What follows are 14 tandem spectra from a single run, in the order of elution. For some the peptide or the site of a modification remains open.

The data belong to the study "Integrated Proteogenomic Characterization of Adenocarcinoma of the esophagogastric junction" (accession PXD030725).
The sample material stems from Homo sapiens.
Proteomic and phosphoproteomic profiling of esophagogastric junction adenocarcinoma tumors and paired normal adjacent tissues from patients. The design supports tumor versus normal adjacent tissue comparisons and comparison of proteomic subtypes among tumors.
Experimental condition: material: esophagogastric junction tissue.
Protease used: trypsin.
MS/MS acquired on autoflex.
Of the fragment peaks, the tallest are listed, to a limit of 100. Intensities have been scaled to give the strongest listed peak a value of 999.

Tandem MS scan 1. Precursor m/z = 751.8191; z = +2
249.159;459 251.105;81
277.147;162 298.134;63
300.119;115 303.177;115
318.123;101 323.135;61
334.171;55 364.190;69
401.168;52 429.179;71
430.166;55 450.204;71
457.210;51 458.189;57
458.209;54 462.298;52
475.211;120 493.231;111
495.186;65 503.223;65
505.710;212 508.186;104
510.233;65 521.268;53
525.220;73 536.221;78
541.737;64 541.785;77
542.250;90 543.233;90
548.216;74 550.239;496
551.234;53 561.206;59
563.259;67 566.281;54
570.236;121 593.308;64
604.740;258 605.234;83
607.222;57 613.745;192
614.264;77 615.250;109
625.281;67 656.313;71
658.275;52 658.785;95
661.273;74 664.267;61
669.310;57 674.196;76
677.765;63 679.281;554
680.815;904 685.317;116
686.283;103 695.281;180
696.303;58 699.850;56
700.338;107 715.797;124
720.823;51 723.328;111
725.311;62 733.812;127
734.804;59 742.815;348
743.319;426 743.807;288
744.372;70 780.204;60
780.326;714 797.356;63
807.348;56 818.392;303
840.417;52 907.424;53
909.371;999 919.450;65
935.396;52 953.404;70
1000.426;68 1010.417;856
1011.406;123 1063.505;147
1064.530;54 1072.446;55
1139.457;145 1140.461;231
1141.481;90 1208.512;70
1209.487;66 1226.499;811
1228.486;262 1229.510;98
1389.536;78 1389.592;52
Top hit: LYSETETESC[Carbamidomethyl]AGR
Conf.: 99%
Runners-up: none in contention
Modified residues: carbamidomethylation on C10 | Chemical formula: C60H95N17O26S | Error: -7.9 ppm | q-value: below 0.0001
Marked peaks: 249.159 a2, 303.177 y3, 364.190 b3, 475.211 b4-H2O, 493.231 b4, 505.710 y9 2+, 550.239 y5, 570.236 y10 2+, 604.740 y11-H2O 2+, 605.234 y11-NH3 2+, 613.745 y11 2+, 661.273 y6-H2O, 679.281 y6, 686.283 y12-H2O 2+, 695.281 y12 2+, 723.328 b6, 742.815 prec-H2O 2+, 743.319 prec-NH3 2+, 780.326 y7, 909.371 y8, 935.396 b8-H2O, 953.404 b8, 1010.417 y9, 1139.457 y10, 1209.487 y11-NH3, 1226.499 y11, 1389.536 y12
Likely co-fragmented peptide: AAPEASGTPSSDAVSR (2+, m/z 751.85): 685.317 b8, 818.392 y8, 919.450 y9, 1063.505 y11

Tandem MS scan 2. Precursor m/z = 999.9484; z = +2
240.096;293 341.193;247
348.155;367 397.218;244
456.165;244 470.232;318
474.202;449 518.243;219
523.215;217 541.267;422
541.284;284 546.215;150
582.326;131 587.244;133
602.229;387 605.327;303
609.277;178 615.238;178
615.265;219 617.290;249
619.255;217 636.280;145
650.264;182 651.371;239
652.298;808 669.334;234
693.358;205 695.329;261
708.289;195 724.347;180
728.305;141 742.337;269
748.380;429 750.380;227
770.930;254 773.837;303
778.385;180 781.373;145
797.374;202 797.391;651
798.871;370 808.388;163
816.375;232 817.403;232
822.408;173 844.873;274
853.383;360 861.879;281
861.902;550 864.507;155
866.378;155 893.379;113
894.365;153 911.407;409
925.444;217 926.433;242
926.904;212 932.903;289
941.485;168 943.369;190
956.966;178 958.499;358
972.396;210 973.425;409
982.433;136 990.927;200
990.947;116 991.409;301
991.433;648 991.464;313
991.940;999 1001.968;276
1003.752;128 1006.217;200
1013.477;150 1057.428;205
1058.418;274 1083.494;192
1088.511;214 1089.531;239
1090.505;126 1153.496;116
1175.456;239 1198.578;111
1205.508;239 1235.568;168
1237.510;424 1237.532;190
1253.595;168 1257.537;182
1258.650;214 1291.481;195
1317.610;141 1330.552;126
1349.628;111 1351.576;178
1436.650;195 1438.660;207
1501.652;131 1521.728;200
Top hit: FEQSASNFYQQQAEGHK
Conf.: 99%
Runners-up: none in contention
Modified residues: none | Chemical formula: C87H123N25O30 | Error: -2.3 ppm | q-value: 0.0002
Marked peaks: 341.193 y3, 470.232 y4, 474.202 b4-H2O, 541.267 y5, 546.215 b5-NH3, 609.277 y10-H2O 2+, 652.298 y6-NH3, 669.334 y6, 797.391 y7, 853.383 y15-NH3 2+, 861.902 y15 2+, 893.379 b8-H2O, 894.365 b8-NH3, 911.407 b8, 925.444 y8, 926.433 y16 2+, 926.904 b16 2+, 990.947 prec-H2O 2+, 991.433 prec-NH3 2+, 991.940 prec-NH3 2+ isotope, 1057.428 b9-NH3, 1088.511 y9, 1235.568 y10, 1330.552 b11, 1349.628 y11, 1436.650 y12

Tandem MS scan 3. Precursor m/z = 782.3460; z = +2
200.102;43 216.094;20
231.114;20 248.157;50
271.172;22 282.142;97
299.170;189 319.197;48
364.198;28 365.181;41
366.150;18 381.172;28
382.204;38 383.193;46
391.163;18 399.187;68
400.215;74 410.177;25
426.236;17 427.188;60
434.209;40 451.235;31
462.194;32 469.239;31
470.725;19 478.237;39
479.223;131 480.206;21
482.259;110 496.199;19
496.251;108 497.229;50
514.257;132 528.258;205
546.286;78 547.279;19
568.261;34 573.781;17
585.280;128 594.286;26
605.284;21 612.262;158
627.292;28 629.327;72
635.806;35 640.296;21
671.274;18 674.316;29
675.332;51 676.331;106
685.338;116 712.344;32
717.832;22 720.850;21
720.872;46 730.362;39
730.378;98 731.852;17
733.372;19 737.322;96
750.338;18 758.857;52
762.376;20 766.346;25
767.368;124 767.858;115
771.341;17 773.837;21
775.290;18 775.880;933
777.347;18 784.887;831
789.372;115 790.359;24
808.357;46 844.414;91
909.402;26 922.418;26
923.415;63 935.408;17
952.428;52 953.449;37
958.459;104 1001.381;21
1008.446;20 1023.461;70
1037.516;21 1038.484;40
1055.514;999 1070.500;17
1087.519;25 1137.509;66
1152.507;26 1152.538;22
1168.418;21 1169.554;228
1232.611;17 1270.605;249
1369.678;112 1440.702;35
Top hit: [Gln->pyro-Glu]-QDSINAYNEPNSTK
Conf.: 90%
Runners-up: none in contention
Modified residues: cyclisation to pyroglutamate on the N-terminus | Chemical formula: C65H98N18O27 | Error: -4.8 ppm | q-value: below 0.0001
Marked peaks: 248.157 y2, 399.187 a4, 427.188 b4, 546.286 y5, 612.262 b6, 675.332 y6, 717.832 y13-H2O 2+, 773.837 prec-NH3 2+, 789.372 y7, 935.408 y8-NH3, 952.428 y8, 1001.381 b9-NH3, 1023.461 y9, 1137.509 y10, 1232.611 y11-H2O

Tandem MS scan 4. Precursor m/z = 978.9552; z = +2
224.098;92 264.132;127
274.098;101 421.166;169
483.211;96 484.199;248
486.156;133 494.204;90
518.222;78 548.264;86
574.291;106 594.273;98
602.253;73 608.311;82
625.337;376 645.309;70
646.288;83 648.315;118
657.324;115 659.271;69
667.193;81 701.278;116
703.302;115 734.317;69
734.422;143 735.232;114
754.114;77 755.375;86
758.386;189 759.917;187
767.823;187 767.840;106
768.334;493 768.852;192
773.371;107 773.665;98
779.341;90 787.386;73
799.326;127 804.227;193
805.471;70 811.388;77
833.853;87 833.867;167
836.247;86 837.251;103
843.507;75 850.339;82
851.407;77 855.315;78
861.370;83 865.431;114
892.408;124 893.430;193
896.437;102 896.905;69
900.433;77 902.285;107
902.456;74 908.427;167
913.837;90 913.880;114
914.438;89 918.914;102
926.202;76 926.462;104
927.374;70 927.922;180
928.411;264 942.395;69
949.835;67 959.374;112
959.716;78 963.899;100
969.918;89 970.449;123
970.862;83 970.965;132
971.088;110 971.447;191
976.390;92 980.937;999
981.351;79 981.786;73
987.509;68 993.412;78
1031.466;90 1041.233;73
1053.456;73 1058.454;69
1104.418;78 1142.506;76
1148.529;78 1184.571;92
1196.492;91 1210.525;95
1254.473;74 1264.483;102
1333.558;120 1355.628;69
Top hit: PSGFQQIGSEDGEPPQQR
Conf.: 90%
Runners-up: none in contention
Modified residues: none | Chemical formula: C82H125N25O31 | Error: -0.8 ppm | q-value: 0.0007
Marked peaks: 608.311 y5-NH3, 625.337 y5, 645.309 b6, 758.386 b7, 908.427 y8-H2O, 970.449 prec-NH3 2+, 1031.466 b10, 1142.506 y10

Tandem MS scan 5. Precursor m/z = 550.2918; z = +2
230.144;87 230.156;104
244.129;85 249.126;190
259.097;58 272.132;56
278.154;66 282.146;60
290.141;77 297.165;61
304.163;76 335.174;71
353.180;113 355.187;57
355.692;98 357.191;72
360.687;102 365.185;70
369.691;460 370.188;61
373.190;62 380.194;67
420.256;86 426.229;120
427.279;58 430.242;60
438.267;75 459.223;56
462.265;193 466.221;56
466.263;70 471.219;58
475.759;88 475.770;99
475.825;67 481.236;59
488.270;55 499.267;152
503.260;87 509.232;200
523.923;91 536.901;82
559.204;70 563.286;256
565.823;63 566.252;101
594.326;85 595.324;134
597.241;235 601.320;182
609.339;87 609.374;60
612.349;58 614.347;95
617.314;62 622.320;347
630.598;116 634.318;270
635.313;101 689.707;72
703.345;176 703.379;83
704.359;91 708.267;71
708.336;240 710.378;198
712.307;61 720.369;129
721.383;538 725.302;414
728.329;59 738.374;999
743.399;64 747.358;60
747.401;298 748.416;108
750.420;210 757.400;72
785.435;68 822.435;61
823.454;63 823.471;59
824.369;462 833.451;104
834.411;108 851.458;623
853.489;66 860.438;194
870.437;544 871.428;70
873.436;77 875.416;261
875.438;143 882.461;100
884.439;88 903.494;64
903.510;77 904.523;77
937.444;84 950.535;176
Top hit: TFTKKESMK
Conf.: 90%
Runners-up: none in contention
Modified residues: none | Chemical formula: C48H82N12O15S | Error: -4.8 ppm | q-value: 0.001
Marked peaks: 249.126 b2, 278.154 y2, 365.185 y3, 426.229 y7 2+, 622.320 y5, 750.420 y6, 822.435 b7, 833.451 y7-H2O, 851.458 y7

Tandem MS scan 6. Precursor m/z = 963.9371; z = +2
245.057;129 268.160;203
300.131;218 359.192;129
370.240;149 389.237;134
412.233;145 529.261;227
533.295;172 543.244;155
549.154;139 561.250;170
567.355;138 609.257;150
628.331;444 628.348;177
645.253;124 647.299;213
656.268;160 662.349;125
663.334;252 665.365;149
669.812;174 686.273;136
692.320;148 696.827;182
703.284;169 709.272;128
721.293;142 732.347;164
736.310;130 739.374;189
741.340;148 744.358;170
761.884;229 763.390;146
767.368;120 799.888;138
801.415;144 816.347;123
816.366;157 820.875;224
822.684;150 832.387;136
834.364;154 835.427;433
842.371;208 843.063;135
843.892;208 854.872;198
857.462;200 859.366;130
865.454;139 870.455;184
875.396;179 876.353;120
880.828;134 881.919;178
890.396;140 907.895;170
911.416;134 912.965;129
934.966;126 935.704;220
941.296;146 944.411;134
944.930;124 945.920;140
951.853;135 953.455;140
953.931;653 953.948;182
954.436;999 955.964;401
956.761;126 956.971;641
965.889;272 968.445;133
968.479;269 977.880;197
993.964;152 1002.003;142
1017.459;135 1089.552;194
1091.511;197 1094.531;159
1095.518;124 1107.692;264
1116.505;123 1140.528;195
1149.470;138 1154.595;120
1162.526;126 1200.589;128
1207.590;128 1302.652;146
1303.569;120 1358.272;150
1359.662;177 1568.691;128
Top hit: ISSASDC[Carbamidomethyl]INSMVEGSELK
Conf.: 90%
Runners-up: none in contention
Modified residues: carbamidomethylation on C7 | Chemical formula: C77H131N21O32S2 | Error: -5.9 ppm | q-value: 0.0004
Marked peaks: 359.192 b4, 389.237 y3, 533.295 y5, 543.244 b6-H2O, 561.250 b6, 741.340 y13 2+, 816.347 b8-H2O, 834.364 b8, 854.872 y16-H2O 2+, 1568.691 y14

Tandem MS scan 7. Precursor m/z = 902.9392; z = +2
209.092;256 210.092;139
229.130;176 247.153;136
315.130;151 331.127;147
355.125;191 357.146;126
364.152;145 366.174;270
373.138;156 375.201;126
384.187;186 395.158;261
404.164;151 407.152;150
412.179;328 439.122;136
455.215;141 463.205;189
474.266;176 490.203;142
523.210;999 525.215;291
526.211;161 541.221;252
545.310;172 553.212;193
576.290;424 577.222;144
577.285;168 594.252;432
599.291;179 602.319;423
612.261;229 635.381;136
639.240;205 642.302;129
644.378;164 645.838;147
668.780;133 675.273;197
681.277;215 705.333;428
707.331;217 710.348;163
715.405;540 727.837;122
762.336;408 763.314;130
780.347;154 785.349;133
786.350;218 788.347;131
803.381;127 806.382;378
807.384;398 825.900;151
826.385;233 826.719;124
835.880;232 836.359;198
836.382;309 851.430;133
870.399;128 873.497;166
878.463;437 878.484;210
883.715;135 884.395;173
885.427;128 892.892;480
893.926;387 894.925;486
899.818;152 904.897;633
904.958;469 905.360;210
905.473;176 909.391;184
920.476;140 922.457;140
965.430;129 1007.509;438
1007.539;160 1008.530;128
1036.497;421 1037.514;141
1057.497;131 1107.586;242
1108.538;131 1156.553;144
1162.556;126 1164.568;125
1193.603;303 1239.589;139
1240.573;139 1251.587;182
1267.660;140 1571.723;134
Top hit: EPANEASVEYLQEVAR
Conf.: 99%
Runners-up: none in contention
Modified residues: none | Chemical formula: C77H121N21O29 | Error: -0.0 ppm | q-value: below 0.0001
Marked peaks: 209.092 b2-H2O, 229.130 y2-NH3, 315.130 int(ANE), 384.187 a4, 395.158 b4-NH3, 412.179 b4, 474.266 y4, 523.210 b5-H2O, 541.221 b5, 594.252 b6-H2O, 602.319 y5, 612.261 b6, 681.277 b7-H2O, 715.405 y6, 780.347 b8-H2O, 878.463 y7, 893.926 prec-H2O 2+, 909.391 b9-H2O, 1007.509 y8, 1193.603 y10

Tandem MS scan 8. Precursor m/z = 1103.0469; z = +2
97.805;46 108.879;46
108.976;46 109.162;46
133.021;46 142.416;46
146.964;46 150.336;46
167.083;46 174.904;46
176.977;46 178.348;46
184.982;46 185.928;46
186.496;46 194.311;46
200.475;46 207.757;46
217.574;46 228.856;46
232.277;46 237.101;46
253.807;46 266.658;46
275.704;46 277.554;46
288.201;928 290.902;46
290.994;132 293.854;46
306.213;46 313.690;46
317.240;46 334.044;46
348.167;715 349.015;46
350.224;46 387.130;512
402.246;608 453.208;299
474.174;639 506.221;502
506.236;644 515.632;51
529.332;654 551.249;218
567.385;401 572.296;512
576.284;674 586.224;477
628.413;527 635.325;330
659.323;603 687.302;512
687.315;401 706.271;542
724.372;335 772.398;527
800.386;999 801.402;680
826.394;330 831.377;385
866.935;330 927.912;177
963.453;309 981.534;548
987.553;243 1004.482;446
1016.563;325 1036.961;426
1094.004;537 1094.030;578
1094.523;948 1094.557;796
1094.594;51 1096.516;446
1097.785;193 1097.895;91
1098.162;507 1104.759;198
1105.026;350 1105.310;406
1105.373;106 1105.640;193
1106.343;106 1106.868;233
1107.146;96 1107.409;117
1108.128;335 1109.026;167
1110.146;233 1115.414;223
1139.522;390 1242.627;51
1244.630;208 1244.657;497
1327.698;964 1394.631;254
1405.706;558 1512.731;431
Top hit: HIDSAYLYNNEEQVGLAIR
Conf.: 90%
Runners-up: none in contention
Modified residues: none | Chemical formula: C97H149N27O32 | Error: -3.1 ppm | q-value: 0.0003
Marked peaks: 288.201 y2, 348.167 b3-H2O, 453.208 b4, 506.236 b5-H2O, 628.413 y6, 687.315 b6, 772.398 a7, 800.386 b7, 963.453 b8, 1094.030 prec-H2O 2+, 1094.523 prec-NH3 2+, 1242.627 y11, 1405.706 y12

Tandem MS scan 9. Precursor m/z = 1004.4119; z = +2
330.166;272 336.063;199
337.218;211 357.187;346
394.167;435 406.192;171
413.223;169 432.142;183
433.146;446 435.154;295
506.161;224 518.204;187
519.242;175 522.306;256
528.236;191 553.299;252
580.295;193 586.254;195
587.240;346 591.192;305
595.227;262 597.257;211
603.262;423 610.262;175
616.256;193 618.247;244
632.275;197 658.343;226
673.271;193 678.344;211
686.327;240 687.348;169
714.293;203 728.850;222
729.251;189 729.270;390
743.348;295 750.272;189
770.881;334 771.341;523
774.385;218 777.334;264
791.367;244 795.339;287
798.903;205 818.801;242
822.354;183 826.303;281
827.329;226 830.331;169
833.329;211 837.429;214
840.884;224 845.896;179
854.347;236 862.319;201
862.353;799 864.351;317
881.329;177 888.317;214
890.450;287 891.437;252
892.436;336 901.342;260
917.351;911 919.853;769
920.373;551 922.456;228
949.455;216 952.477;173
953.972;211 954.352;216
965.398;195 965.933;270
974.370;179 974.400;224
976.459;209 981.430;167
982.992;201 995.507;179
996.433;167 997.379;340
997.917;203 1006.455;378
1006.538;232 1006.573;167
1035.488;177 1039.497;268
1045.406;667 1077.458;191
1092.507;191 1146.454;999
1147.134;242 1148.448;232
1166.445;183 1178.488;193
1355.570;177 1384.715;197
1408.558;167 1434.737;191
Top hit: GLWMDC[Carbamidomethyl]VTQSTGMM[Oxidation]SC[Carbamidomethyl]K
Conf.: 50%
Runners-up: GLWMDC[Carbamidomethyl]VTQSTGM[Oxidation]MSC[Carbamidomethyl]K (40%)
Marked peaks (top candidate): 357.187 b3, 603.262 b5, 729.270 y6, 826.303 y14 2+, 830.331 y7, 862.353 b7, 917.351 y8, 1045.406 y9, 1146.454 y10, 1178.488 b10

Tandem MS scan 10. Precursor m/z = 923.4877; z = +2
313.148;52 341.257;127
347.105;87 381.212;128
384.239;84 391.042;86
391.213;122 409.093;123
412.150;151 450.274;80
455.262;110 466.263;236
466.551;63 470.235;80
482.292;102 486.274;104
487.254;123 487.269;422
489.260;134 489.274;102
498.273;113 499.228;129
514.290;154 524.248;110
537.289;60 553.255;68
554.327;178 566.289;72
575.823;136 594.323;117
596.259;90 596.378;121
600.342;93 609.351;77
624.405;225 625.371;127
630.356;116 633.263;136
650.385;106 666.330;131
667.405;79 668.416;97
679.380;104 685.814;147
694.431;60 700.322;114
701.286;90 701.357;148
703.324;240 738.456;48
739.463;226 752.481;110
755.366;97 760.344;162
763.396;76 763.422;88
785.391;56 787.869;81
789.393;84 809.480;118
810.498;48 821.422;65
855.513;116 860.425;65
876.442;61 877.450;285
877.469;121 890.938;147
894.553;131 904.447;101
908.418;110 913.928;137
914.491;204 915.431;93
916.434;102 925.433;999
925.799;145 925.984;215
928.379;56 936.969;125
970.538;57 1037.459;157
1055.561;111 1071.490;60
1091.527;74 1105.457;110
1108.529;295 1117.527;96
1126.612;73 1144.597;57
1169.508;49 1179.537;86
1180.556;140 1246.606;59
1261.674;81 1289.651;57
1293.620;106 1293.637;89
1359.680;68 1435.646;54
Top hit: IAALNALAAC[Carbamidomethyl]NYLPQSR
Conf.: 99%
Runners-up: none in contention
Modified residues: carbamidomethylation on C10 | Chemical formula: C80H132N24O24S | Error: +2.2 ppm | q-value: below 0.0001
Marked peaks: 466.263 b5-NH3, 470.235 y4-NH3, 487.269 y4, 554.327 b6, 600.342 y5, 650.385 b7-NH3, 667.405 b7, 738.456 b8, 763.422 y6, 809.480 b9, 860.425 y7-NH3, 877.450 y7, 914.491 prec-H2O 2+, 1108.529 y9, 1179.537 y10, 1246.606 b12

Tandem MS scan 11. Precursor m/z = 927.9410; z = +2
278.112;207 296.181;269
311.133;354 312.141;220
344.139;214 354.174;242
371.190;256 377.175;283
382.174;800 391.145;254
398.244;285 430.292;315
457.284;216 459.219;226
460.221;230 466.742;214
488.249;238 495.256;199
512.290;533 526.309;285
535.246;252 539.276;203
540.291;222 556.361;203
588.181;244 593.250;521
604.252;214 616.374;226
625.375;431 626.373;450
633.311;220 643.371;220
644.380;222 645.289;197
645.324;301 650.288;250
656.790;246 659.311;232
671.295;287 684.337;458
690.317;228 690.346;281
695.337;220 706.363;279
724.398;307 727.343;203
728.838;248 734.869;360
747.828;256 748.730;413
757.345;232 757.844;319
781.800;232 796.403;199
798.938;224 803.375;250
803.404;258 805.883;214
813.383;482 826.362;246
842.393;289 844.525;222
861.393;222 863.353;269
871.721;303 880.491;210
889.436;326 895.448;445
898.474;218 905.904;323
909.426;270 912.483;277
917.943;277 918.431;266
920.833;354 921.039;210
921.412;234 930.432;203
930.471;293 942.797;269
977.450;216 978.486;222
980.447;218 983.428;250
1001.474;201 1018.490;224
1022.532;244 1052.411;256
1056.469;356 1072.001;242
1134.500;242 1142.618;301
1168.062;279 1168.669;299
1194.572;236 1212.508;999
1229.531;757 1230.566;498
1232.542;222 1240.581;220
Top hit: MVILSVC[Carbamidomethyl]SQMLSESDR
Conf.: 90%
Runners-up: none in contention
Modified residues: carbamidomethylation on C7 | Chemical formula: C75H131N21O27S3 | Error: -0.6 ppm | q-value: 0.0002
Marked peaks: 377.175 y3, 457.284 b4, 526.309 b5-H2O, 593.250 y5, 625.375 b6-H2O, 643.371 b6, 747.828 y13-NH3 2+, 803.404 b7, 1001.474 b9-NH3, 1018.490 b9, 1212.508 y10

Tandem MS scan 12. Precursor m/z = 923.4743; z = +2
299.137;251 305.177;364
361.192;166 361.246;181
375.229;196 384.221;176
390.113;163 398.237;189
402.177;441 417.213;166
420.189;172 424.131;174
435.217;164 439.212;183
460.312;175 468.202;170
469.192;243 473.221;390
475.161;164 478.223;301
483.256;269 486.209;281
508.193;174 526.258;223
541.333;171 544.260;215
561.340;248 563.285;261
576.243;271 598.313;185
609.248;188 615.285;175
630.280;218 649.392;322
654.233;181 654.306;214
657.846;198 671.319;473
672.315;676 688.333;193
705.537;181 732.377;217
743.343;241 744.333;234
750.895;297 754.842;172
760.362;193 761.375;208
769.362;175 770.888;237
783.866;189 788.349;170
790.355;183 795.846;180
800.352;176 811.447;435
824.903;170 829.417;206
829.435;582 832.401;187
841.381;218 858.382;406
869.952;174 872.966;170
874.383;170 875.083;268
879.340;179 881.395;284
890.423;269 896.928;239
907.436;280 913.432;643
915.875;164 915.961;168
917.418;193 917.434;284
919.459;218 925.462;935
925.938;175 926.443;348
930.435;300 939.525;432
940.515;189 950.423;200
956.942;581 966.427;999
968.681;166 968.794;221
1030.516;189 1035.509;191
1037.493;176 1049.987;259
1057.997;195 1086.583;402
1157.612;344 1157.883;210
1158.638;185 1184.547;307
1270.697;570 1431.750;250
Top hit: TSVQC[Carbamidomethyl]IAFQYSTVLTK
Conf.: 99%
Runners-up: none in contention
Modified residues: carbamidomethylation on C5 | Chemical formula: C82H132N20O26S | Error: -0.1 ppm | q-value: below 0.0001
Marked peaks: 361.246 y3, 460.312 y4, 473.221 int(QC[Carbamidomethyl]IA), 576.243 b5, 671.319 b6-H2O, 672.315 b6-NH3, 743.343 b7-NH3, 760.362 b7, 770.888 y13-H2O 2+, 811.447 y7, 829.435 y14 2+, 872.966 y15 2+, 890.423 b8-NH3, 907.436 b8, 939.525 y8, 1035.509 b9, 1086.583 y9, 1157.612 y10, 1270.697 y11

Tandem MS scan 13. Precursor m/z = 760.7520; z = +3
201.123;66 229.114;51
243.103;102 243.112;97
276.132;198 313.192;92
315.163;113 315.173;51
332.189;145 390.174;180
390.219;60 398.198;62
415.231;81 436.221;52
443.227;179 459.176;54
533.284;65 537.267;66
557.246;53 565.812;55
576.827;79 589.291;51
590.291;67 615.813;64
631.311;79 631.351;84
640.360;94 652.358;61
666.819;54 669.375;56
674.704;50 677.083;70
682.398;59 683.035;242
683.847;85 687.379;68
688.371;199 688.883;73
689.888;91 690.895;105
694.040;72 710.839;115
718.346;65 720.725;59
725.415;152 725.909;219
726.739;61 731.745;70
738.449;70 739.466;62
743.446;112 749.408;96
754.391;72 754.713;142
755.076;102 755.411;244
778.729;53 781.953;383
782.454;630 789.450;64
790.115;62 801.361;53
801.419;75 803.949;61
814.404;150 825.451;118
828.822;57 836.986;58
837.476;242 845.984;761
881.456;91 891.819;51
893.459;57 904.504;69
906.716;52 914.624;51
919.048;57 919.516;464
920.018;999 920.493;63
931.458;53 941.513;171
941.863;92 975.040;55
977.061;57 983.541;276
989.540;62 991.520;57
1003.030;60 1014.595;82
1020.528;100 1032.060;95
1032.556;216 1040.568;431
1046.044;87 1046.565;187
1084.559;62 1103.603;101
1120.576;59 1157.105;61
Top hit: SLNQFQIAVQHYLHELVIK
Conf.: 99%
Runners-up: none in contention
Modified residues: none | Chemical formula: C106H166N28O28 | Error: -3.7 ppm | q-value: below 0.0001
Marked peaks: 201.123 b2, 315.163 b3, 390.174 int(NQF), 415.231 a4, 443.227 b4, 590.291 b5, 631.351 y10-H2O 2+, 640.360 y10 2+, 689.888 y11 2+, 718.346 b6, 725.415 y12 2+, 731.745 y18 3+, 738.449 y6, 755.076 prec-NH3 3+, 755.411 prec-NH3 3+ isotope, 781.953 y13 2+, 782.454 y13 2+ isotope, 814.404 b7-NH3, 836.986 y14-H2O 2+, 837.476 y14-NH3 2+, 845.984 y14 2+, 919.516 y15 2+, 920.018 y15 2+ isotope, 975.040 y16-NH3 2+, 983.541 y16 2+, 1014.595 y8, 1032.060 y17-NH3 2+, 1032.556 y17-NH3 2+ isotope, 1040.568 y17 2+

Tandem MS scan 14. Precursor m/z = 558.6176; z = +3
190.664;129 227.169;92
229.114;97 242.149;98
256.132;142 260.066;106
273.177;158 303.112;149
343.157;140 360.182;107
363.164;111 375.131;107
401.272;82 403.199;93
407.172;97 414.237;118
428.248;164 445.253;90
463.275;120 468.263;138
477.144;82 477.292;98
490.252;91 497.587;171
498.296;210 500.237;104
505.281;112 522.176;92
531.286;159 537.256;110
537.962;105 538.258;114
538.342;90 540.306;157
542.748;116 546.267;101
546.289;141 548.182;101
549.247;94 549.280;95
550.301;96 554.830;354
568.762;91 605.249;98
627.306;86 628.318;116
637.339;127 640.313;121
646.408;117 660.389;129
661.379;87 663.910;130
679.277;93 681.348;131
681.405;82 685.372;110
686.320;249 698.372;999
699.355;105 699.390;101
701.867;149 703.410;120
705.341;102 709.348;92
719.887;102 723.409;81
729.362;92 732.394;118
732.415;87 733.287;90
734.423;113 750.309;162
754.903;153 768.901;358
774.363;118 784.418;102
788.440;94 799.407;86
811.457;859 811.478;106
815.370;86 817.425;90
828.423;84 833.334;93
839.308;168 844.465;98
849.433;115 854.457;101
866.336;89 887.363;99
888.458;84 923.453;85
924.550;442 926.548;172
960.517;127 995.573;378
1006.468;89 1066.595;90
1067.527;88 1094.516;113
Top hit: MAESM[Oxidation]LAILC[Carbamidomethyl]HILR
Conf.: 45%
Runners-up: M[Oxidation]AESMLAILC[Carbamidomethyl]HILR (45%)
Marked peaks (top candidate): 498.296 y8 2+, 538.342 y4, 548.182 b5-H2O, 554.830 y9 2+, 679.277 b6, 681.348 y5-NH3, 698.372 y5, 750.309 b7, 811.457 y6, 924.550 y7, 995.573 y8